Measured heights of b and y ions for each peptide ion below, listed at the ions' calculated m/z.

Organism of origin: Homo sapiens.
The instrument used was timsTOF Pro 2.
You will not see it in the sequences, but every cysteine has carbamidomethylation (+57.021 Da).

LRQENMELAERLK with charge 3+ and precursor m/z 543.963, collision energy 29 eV
416.298 30 y3
451.213 39 b7(2+)
495.276 36 y8(2+)
527.294 63 b4
543.274 83 b9(2+)
545.341 60 y4
607.795 47 b10(2+)
616.378 50 y5
641.337 65 b5
685.846 45 b11(2+)
729.462 100 y6
742.388 6 b12(2+)
772.377 87 b6
858.504 53 y7
901.420 40 b7
989.545 19 y8
1014.504 35 b8
1214.583 29 b10

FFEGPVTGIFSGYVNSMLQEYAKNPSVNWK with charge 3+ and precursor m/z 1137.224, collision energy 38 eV
295.144 74 b2
424.187 74 b3
447.235 100 y3
481.208 87 b4
522.285 8 y9(2+)
677.329 59 b6
778.377 36 b7
1114.544 53 y19(2+)
1288.136 82 y22(2+)
1335.669 78 y11
1539.239 50 b28(2+)

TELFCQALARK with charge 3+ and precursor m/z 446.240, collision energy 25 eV
303.214 77 y2
343.719 100 y6(2+)
344.182 80 b3
423.734 81 y7(2+)
487.335 61 y4
497.269 79 y8(2+)
553.811 59 y9(2+)
558.372 97 y5
618.332 100 y10(2+)
651.281 37 b5
686.431 75 y6
846.461 97 y7
993.530 53 y8

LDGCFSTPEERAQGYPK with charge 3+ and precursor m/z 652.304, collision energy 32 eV
244.166 38 y2
286.140 35 b3
446.170 38 b4
464.250 36 y4
539.270 37 y9(2+)
587.796 100 y10(2+)
593.239 19 b5
638.320 49 y11(2+)
681.836 84 y12(2+)
755.370 34 y13(2+)
819.447 26 y7
835.386 15 y14(2+)
863.896 37 y15(2+)
921.410 61 y16(2+)
1007.414 33 b9
1077.532 22 y9
1174.585 31 y10
1362.665 26 y12

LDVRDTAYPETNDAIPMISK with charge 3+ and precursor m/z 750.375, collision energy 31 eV
234.145 23 y2
347.229 20 y3
437.739 44 y8(2+)
467.735 35 b8(2+)
478.269 28 y4
494.760 55 y9(2+)
516.261 38 b9(2+)
545.284 29 y10(2+)
575.322 92 y5
580.783 38 b10(2+)
599.315 27 b5
631.307 81 b11(2+)
658.332 75 y12(2+)
688.328 8 b12(2+)
688.406 33 y6
700.362 7 b6
739.863 35 y13(2+)
745.842 29 b13(2+)
759.443 31 y7
771.400 34 b7
781.360 59 b14(2+)
825.906 41 y15(2+)
837.902 32 b15(2+)
874.470 45 y8
886.429 29 b16(2+)
934.463 100 b8
951.949 34 b17(2+)
961.470 21 y17(2+)
988.513 46 y9
1008.491 17 b18(2+)
1052.007 46 b19(2+)
1089.561 25 y10
1160.558 21 b10
1218.604 14 y11
1261.606 14 b11
1315.656 15 y12
1375.649 15 b12
1561.713 33 b14
1674.797 19 b15

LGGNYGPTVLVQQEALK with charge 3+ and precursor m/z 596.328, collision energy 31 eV
260.197 49 y2
331.234 34 y3
358.701 56 y6(2+)
460.277 36 y4
562.262 22 b6
588.335 28 y5
613.361 100 y11(2+)
716.394 33 y6
760.362 81 b8
815.462 67 y7
859.431 31 b9
928.546 38 y8
972.515 29 b10
1027.615 21 y9
1128.662 35 y10
1225.715 23 y11

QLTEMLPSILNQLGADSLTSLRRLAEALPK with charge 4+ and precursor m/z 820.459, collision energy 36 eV
343.198 70 b3
472.240 91 b4
603.281 52 b5
716.365 77 b6
899.513 78 y17(2+)
956.055 98 y18(2+)
1077.105 59 y20(2+)
1133.647 100 y21(2+)
1233.706 71 y23(2+)
1282.232 87 y24(2+)
1404.294 68 y26(2+)

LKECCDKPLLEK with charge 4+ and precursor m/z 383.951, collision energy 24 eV
242.186 26 b2
276.155 78 y2
300.192 38 y5(2+)
364.239 35 y6(2+)
389.239 91 y3
467.710 32 b7(2+)
502.324 55 y4
516.236 25 b8(2+)
531.260 30 b4
581.783 32 y9(2+)
599.376 100 y5
646.305 32 y10(2+)
727.471 20 y6
806.317 43 b6
842.498 14 y7
934.412 19 b7
1002.529 26 y8
1031.465 34 b8
1144.549 23 b9

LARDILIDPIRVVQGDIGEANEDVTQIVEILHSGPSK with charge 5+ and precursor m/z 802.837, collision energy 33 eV
341.716 75 b6(2+)
455.771 56 b8(2+)
504.298 49 b9(2+)
533.798 43 y10(2+)
560.840 38 b10(2+)
569.341 24 b5
612.310 31 y6
682.425 43 b6
688.425 49 b12(2+)
704.893 40 y13(2+)
725.394 29 y7
737.959 55 b13(2+)
754.428 49 y14(2+)
795.509 35 b7
801.988 53 b14(2+)
811.941 51 y15(2+)
830.499 53 b15(2+)
876.462 29 y16(2+)
888.012 48 b16(2+)
910.536 24 b8
933.484 100 y17(2+)
944.554 55 b17(2+)
967.521 23 y9
969.002 59 y18(2+)
973.065 50 b18(2+)
1033.524 62 y19(2+)
1037.586 19 b19(2+)
1062.034 58 y20(2+)
1073.105 23 b20(2+)
1179.673 55 y11
1307.732 10 y12

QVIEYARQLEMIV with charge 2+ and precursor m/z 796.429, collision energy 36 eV
228.134 60 b2
231.170 56 y2
341.218 57 b3
362.211 62 y3
470.261 75 b4
491.253 62 y4
604.337 81 y5
633.324 47 b5
704.361 50 b6
860.462 22 b7
888.497 100 y7
959.534 34 y8
988.521 56 b8
1101.605 38 b9
1122.598 73 y9
1230.648 69 b10
1251.640 69 y10
1361.688 36 b11
1364.724 60 y11

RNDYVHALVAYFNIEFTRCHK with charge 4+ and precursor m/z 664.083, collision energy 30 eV
386.178 41 b3
393.188 32 b6(2+)
424.713 60 y6(2+)
485.249 68 b8(2+)
534.783 51 b9(2+)
570.301 53 b10(2+)
648.310 58 b5
676.332 100 y10(2+)
701.351 43 y5
757.864 16 y11(2+)
782.389 40 b13(2+)
785.369 51 b6
793.383 44 y12(2+)
848.420 52 y6
899.459 15 y14(2+)
934.977 64 y15(2+)
1003.507 82 y16(2+)
1068.558 51 b9